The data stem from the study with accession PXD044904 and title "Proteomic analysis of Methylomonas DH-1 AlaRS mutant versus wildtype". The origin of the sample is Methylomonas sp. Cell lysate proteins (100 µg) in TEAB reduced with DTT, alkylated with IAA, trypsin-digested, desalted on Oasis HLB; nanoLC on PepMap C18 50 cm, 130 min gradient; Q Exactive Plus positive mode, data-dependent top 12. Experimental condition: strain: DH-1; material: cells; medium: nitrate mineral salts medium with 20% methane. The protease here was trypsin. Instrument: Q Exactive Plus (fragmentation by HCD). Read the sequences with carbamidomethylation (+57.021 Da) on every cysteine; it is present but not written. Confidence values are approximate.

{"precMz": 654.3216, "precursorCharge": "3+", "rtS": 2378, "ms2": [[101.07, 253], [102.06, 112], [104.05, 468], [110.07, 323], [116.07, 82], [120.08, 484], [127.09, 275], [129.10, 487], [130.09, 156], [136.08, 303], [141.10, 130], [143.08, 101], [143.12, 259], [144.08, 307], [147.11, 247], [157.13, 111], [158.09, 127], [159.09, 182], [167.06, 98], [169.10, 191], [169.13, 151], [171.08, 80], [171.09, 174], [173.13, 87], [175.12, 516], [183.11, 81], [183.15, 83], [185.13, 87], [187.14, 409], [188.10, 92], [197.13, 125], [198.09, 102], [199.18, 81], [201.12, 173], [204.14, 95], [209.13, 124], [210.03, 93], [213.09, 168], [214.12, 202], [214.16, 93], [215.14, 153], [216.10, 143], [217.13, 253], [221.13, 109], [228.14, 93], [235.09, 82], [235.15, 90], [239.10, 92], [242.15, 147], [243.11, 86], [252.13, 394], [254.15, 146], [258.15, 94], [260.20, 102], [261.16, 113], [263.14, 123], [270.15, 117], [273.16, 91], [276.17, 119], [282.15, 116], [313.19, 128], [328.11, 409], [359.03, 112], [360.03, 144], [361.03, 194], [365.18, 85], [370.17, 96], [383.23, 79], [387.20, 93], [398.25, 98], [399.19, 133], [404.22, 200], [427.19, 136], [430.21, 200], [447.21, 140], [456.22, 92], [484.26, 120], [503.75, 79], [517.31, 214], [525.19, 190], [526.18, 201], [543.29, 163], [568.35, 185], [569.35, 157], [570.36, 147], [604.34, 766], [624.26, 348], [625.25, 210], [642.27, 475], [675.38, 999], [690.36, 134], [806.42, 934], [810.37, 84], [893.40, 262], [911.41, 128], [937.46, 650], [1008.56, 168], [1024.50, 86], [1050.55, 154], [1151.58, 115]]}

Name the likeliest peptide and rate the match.
QSPDDVPATLMMASIQTR
Certainty: 99%

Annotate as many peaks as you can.
y1 = 175.12; y2 = 276.17; y3 = 404.22; y4 = 517.31; y5 = 604.34; y6 = 675.38; y7 = 806.42; y8 = 937.46; y9 = 1050.55; y10 = 1151.58; b2 = 216.10; b6 = 642.27; b8 = 810.37; b9 = 911.41; b10 = 1024.50; y1-17 = 158.09; y3-17 = 387.20; b2-18 = 198.09; b5-18 = 525.19; b5-17 = 526.18; b6-18 = 624.26; b6-17 = 625.25; b9-18 = 893.40; a1 = 101.07; a2 = 188.10; int(PA-28) = 141.10; int(PA) = 169.10; int(VP-28) = 169.13; int(SI-28) = 173.13; int(SI-18) = 183.11; int(TL-28) = 187.14; int(VP) = 197.13; int(SI) = 201.12; int(PD) = 213.09; int(IQ-28) = 214.16; int(TL) = 215.14; int(IQ) = 242.15; int(PAT-18) = 252.13; int(PAT) = 270.15; int(PDD) = 328.11; int(PATL) = 383.23; imm(M) = 104.05

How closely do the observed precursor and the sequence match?
The expected m/z is 654.3204, making the error +1.8 ppm.

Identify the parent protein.
Uncharacterized protein (A1356_13645, A0A291IJE5, Methylomonas koyamae), residues 160 to 177.